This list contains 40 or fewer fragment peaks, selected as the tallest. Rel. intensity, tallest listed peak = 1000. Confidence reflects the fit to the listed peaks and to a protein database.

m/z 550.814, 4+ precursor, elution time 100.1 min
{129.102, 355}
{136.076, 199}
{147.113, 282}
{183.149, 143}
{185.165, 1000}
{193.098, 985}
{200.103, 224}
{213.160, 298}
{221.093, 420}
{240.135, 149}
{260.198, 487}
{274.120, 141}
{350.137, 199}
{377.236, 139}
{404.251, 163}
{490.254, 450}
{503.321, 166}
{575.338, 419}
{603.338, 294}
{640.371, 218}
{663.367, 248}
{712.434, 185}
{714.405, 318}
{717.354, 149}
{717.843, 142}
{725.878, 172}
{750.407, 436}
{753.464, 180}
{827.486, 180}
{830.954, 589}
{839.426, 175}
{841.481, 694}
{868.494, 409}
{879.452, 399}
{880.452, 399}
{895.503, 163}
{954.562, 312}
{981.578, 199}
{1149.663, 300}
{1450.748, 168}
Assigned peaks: y1-H2O 129.102; y1 147.113; a2 185.165; int(AQ) 200.103; b2 213.160; int(APA) 240.135; y2 260.198; y7++ 377.236; y4 404.251; y5 503.321; y11++ 575.338; y19+++ 663.367; y14++ 725.878; y7 753.464; y16++ 830.954; y8 868.494; y9 981.578; y11 1149.663; y14 1450.748
Candidates:
1. LVAQKPIN[+0.9840]DAPAIDLHVGSIK	highly likely
PTMs: deamidation on N8 | Chemical formula: C99H166N26O30 | Theoretical neutral mass: 2199.2263 Da | Matched intensity: 47% | Bonds covered: 11 of 20 | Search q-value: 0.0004 | Protein's organism: Caenorhabditis elegans | Measured neutral mass: 2199.227 Da

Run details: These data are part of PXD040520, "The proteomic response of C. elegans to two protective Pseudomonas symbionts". The biological source of the sample is Caenorhabditis elegans. Recorded for this sample: material: whole body; genotype: wild type; treatment: Escherichia coli OP50 (control); time: 12 h post L4 (young adult); medium: peptone-free medium plates. Protease for the digest: trypsin. Precursors were fragmented using HCD; instrument: Orbitrap Fusion Lumos.